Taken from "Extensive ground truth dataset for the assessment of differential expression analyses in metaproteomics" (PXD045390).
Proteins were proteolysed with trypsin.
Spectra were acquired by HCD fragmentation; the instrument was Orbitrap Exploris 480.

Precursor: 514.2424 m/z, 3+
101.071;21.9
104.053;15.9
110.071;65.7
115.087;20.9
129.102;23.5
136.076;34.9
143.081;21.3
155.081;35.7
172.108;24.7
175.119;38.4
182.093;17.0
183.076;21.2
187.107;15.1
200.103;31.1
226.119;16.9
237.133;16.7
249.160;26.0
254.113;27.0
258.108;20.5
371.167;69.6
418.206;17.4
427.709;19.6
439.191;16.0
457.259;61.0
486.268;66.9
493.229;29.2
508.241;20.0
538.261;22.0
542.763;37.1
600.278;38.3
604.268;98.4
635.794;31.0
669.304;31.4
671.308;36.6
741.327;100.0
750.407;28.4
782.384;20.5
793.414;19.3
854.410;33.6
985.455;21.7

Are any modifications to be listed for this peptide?
No, none.

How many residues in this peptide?
The peptide has 15 residues.

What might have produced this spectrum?
QAAADVMIHGEGGER
Confidence: confident, 99%

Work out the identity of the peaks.
y1 = 175.12, y4 = 418.21, y6 = 604.27, y7 = 741.33, y7^2 = 371.17, y8 = 854.41, y8^2 = 427.71, y9 = 985.46, y9^2 = 493.23, y10^2 = 542.76, y11^2 = 600.28, y12^2 = 635.79, y13^2 = 671.31, b2 = 200.10, b2-H2O = 182.09, b2-NH3 = 183.08, b3-NH3 = 254.11, b5-H2O = 439.19, b6-H2O = 538.26, b7-H2O = 669.30, b8-H2O = 782.38, a1 = 101.07, a2 = 172.11, precursor-H2O^3 = 508.24, internal AA-CO = 115.09, internal AA = 143.08, internal AAD = 258.11, immonium M = 104.05, immonium H = 110.07

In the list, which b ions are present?
b2.

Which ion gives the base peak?
m/z 741.327 is assigned as y7, that is, the last 7 residues (HGEGGER), charge 1+.